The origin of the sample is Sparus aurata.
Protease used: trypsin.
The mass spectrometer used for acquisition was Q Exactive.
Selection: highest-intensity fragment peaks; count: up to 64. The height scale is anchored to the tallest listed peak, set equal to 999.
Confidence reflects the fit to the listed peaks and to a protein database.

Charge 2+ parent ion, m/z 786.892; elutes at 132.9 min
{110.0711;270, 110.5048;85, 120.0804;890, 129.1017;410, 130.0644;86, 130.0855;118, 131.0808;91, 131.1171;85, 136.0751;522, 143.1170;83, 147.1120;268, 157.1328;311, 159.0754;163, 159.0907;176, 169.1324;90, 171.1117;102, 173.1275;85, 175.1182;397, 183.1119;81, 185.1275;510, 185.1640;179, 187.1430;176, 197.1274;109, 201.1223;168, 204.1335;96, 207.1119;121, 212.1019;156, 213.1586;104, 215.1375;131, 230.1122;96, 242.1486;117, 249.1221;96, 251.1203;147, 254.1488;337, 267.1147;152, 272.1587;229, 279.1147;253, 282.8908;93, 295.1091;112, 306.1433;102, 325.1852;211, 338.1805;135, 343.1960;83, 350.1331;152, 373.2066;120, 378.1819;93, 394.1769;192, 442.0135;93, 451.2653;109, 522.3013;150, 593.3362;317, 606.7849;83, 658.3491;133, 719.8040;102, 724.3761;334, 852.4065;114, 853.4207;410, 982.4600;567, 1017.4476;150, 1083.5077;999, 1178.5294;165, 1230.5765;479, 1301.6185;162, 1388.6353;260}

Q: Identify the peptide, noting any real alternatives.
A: LASAFTEEMAALYR, 99%

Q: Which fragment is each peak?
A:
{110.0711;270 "?", 110.5048;85 "?", 120.0804;890 "imm F", 129.1017;410 "?", 130.0644;86 "?", 130.0855;118 "?", 131.0808;91 "internal-AS-CO", 131.1171;85 "?", 136.0751;522 "imm Y", 143.1170;83 "?", 147.1120;268 "?", 157.1328;311 "a2", 159.0754;163 "internal-AS", 159.0907;176 "?", 169.1324;90 "?", 171.1117;102 "?", 173.1275;85 "?", 175.1182;397 "y1", 183.1119;81 "?", 185.1275;510 "b2", 185.1640;179 "?", 187.1430;176 "?", 197.1274;109 "?", 201.1223;168 "?", 204.1335;96 "?", 207.1119;121 "?", 212.1019;156 "internal-ASA-H2O", 213.1586;104 "?", 215.1375;131 "?", 230.1122;96 "internal-ASA", 242.1486;117 "?", 249.1221;96 "internal-FT", 251.1203;147 "?", 254.1488;337 "b3-H2O", 267.1147;152 "?", 272.1587;229 "b3", 279.1147;253 "?", 282.8908;93 "?", 295.1091;112 "?", 306.1433;102 "internal-SAF", 325.1852;211 "b4-H2O", 338.1805;135 "y2", 343.1960;83 "b4", 350.1331;152 "?", 373.2066;120 "?", 378.1819;93 "?", 394.1769;192 "?", 442.0135;93 "?", 451.2653;109 "y3", 522.3013;150 "y4", 593.3362;317 "y5", 606.7849;83 "y10-H2O(2+)", 658.3491;133 "?", 719.8040;102 "?", 724.3761;334 "y6", 852.4065;114 "?", 853.4207;410 "y7", 982.4600;567 "y8", 1017.4476;150 "?", 1083.5077;999 "y9", 1178.5294;165 "?", 1230.5765;479 "y10", 1301.6185;162 "y11", 1388.6353;260 "y12"}

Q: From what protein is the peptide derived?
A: Signal recognition particle subunit SRP68 (SRP68, A0A671YGS2), residues 189 to 202.

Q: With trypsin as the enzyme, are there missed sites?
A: None.

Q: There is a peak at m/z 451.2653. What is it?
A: m/z 451.2653 is labelled y3, which refers to the last 3 residues (LYR), charge 1+.

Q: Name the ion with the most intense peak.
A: The m/z 1083.5077 peak is y9, meaning the last 9 residues (TEEMAALYR), charge 1+.